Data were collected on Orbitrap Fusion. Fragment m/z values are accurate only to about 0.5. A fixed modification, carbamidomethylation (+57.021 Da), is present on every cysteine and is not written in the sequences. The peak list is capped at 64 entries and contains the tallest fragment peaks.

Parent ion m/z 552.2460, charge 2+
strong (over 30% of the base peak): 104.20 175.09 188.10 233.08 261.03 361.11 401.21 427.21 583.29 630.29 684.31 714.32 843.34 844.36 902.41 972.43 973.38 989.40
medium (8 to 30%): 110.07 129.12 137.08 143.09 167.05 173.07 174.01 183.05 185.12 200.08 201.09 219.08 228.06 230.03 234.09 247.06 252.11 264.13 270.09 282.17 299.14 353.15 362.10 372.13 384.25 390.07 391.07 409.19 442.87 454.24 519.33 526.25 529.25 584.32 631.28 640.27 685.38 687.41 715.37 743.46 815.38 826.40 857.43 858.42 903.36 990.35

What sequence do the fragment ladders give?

The 2+ precursor at m/z 552.2460 corresponds to a neutral mass of 1102.477 Da.

Stepping through the y ions from the C-terminus, beginning from water plus a proton (19.018):
y(n) 185.12: +166.10 = a gap that this step does not resolve
y(n) 299.14: +114.02 = a gap consistent with N, or G + G
y(n) 427.21: +128.07 = K/Q
y(n) 526.25: +99.04 = V
y(n) 583.29: +57.04 = G
y(n) 714.32: +131.03 = M
y(n) 843.34: +129.02 = E
y(n) 972.43: +129.09 = E
Between the last y ion and the whole peptide (MH+): 131.05 = M

b ions read from the N-terminal end; the starting point is a proton (1.007):
b2 261.03: +260.02 = tentatively E + M, or F + L/I, or L/I + M(+15.99), or P + Y, order unknown
b3 390.07: +129.04 = E

These singly charged ions give only part of the sequence: MEEMGV(K/Q)[114.02][166.10].

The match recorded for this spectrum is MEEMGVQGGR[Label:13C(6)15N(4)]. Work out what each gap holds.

GG accounts for the 114.02 gap (calc. 114.043).
R[Label:13C(6)15N(4)] accounts for the 166.10 gap (calc. 166.109).
Calculated mass 1102.477 Da; observed 1102.477 Da.

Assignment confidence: 99%
Fragment annotation: 583.29 y_6, 843.34 y_8, 261.03 b_2, 714.32 y_7, 233.08 a_2, 972.43 y_9, 427.21 y_4, 844.36 y_8 iso1, 973.38 y_9 iso1, 185.12 y_1, 390.07 b_3, 584.32 y_6 iso1, 299.14 y_3, 167.05 y_1-18, 526.25 y_5, 715.37 y_7 iso1, 409.19 y_4-18, 372.13 b_3-18